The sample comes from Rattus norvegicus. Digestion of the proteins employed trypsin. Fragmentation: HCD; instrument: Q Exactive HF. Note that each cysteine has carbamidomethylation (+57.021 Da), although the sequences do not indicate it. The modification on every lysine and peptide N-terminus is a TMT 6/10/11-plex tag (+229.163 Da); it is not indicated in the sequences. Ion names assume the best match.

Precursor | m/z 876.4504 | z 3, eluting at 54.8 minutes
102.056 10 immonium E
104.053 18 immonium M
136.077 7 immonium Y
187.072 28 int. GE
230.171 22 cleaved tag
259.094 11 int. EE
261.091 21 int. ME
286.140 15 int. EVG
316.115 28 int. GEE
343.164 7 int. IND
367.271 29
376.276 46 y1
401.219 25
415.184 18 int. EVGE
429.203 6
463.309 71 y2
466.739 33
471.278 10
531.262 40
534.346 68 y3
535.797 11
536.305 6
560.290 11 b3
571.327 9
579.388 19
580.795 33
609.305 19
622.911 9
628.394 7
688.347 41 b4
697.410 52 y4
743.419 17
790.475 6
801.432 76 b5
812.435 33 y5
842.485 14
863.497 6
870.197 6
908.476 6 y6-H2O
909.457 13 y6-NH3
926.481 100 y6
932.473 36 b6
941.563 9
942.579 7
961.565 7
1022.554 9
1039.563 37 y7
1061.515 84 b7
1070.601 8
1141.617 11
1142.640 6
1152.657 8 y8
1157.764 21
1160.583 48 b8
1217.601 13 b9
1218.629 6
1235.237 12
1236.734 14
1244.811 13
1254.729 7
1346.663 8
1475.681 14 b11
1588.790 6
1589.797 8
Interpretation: NSEQIMEVGEELINDYASK [99%]
Mods: only the fixed ones; Formula: C107[13C]8H185N25[15N]2O40S; Share of listed intensity explained: 67%; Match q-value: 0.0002; Neutral mass: 2626.329 Da; Order not fixed by the main ion series: N1-E3
Probably mixed in: DGLLDVVEALQSPLVDKK, charge 3, m/z 876.19; its peaks: b5 743.419, b6 842.485, b8 1070.601, y6 1157.764